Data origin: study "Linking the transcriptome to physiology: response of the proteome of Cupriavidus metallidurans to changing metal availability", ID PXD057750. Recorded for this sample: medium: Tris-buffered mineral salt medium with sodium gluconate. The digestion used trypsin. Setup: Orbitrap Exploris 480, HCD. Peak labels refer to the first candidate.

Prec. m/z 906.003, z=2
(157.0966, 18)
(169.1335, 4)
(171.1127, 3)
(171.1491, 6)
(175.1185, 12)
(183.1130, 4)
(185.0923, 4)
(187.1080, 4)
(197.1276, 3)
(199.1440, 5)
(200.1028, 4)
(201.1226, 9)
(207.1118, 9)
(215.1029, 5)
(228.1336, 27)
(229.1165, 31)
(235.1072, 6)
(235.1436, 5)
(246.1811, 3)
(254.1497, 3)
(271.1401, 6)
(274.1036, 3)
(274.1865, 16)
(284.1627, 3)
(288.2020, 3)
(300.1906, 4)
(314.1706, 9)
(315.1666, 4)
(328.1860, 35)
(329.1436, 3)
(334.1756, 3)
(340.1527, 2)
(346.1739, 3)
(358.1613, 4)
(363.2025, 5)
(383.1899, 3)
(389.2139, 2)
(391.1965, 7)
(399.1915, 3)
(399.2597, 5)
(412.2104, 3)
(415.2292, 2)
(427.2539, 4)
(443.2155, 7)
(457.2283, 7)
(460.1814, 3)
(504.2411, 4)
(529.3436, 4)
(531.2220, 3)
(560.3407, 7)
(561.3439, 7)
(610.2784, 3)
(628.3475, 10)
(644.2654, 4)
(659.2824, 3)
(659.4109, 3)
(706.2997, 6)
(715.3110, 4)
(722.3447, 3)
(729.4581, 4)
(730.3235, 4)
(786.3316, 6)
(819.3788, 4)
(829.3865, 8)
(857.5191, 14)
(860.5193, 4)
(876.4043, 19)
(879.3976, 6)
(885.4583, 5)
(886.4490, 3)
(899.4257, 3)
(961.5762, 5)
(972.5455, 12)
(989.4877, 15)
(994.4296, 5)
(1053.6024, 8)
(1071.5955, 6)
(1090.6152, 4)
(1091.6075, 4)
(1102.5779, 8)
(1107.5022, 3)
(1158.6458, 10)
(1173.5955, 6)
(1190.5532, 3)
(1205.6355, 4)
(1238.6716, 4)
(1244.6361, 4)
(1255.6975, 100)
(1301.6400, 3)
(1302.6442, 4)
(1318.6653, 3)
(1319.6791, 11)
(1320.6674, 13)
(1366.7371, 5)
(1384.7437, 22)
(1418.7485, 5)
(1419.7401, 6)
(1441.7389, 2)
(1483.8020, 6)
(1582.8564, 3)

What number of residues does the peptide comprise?
It has 16 residues.

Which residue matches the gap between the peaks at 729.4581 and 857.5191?
The difference is 128.0610, which corresponds to glutamine (Q), residue mass 128.0586.

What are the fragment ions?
[(157.0966, "internal PS-28"), (171.1491, "internal VV-28"), (175.1185, "y1"), (185.0923, "internal PS"), (187.1080, "internal SV"), (199.1440, "internal VV"), (201.1226, "a2"), (215.1029, "internal DV"), (228.1336, "internal VQ"), (229.1165, "b2"), (288.2020, "y2"), (300.1906, "a3"), (314.1706, "internal DVV"), (328.1860, "b3"), (399.2597, "a4"), (427.2539, "b4"), (443.2155, "internal DVVE"), (529.3436, "y4"), (628.3475, "y11^2"), (729.4581, "y6"), (857.5191, "y7"), (972.5455, "y8"), (1053.6024, "y9-18"), (1158.6458, "y10"), (1238.6716, "y11-17"), (1255.6975, "y11"), (1366.7371, "y12-18"), (1384.7437, "y12"), (1483.8020, "y13")]

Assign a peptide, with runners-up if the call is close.
IDVVEPSVDQTVQILR
Reliability: very strong
Likely co-fragmented peptide: AQAMQEAVPVGEGGM(+15.99)AAILGLSDDDVR, charge 3, m/z 906.10; its peaks: b2 200.1028, b3 271.1401, y2 274.1865, y3 389.2139, y4 504.2411, b6 659.2824, y6 706.2997, y7 819.3788, b8 829.3865, y8 876.4043, y9 989.4877, y10 1102.5779, y12 1244.6361